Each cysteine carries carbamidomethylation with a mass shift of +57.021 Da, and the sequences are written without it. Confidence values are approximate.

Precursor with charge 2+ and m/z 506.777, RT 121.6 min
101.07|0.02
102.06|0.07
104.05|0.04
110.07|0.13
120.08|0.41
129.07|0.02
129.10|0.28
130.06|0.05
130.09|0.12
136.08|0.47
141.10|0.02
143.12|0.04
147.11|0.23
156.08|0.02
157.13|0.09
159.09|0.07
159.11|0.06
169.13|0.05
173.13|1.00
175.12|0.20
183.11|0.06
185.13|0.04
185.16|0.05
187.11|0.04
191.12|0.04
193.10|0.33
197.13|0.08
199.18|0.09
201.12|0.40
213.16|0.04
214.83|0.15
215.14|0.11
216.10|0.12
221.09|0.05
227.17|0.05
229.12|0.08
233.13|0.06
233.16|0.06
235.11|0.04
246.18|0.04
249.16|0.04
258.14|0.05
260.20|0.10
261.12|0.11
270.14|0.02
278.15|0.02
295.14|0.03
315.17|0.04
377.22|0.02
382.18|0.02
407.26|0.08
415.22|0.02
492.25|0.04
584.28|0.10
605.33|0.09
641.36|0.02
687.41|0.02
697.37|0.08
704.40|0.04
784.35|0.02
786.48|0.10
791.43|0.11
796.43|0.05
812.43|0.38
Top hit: SLGNSFFIK - fairly confident, 90% / SLGNSFFLK - doubtful, 10%
The sequence fits with Ile and with Leu.
PTMs: none
Intensity explained: 46%
Bond coverage: 6 of 8
Neutral mass: 1011.539 Da
Order taken from the database: S1-L2, S5-F6
Explained peaks for the leading candidate:
173.13  a2
120.08  Imm-F
201.12  b2
812.43  y7
129.10  y1-H2O
147.11  y1
130.09  y1-NH3
260.20  y2
407.26  y3
183.11  b2-H2O
258.14  b3
235.11  int SF
295.14  int FF
641.36  y5
382.18  int SFF

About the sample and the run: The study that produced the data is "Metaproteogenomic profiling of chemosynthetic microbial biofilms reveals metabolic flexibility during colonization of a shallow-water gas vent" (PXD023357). Experimental condition: organism: microbial mat metagenome (Epsilon- and Gammaproteobacteria); material: filamentous microbial biofilm; setting: shallow-water marine gas vent, about 3 m depth; extract: total protein, Laemmli buffer and urea, in-gel trypsin digest; method: label-free nanoLC-MS/MS, C18, Q Exactive HF, data-dependent acquisition. Cleaved with trypsin.